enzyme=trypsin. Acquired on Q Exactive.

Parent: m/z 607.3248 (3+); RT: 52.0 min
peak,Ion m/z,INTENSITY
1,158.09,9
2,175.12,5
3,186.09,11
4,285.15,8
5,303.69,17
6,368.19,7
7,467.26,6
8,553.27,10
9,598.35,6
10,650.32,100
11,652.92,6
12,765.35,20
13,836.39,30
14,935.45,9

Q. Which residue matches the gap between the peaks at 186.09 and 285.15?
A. Gap 99.06: valine (V), residue mass 99.07.

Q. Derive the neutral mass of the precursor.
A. Neutral mass: 1818.953 Da; formula: (m/z − 1.00728) × 3.

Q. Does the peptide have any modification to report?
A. No modifications to list.

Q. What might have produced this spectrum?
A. NAVTVLTSVVADPTGYGR
Probability: 0.99

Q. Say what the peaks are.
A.
* 158.09 = a(2)+
* 175.12 = y(1)+
* 186.09 = b(2)+
* 285.15 = b(3)+
* 368.19 = b(4)-H2O+
* 467.26 = b(5)-H2O+
* 553.27 = y(5)+
* 598.35 = b(6)+
* 650.32 = y(6)+
* 765.35 = y(7)+
* 836.39 = y(8)+
* 935.45 = y(9)+

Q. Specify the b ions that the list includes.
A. b2, b3 and b6.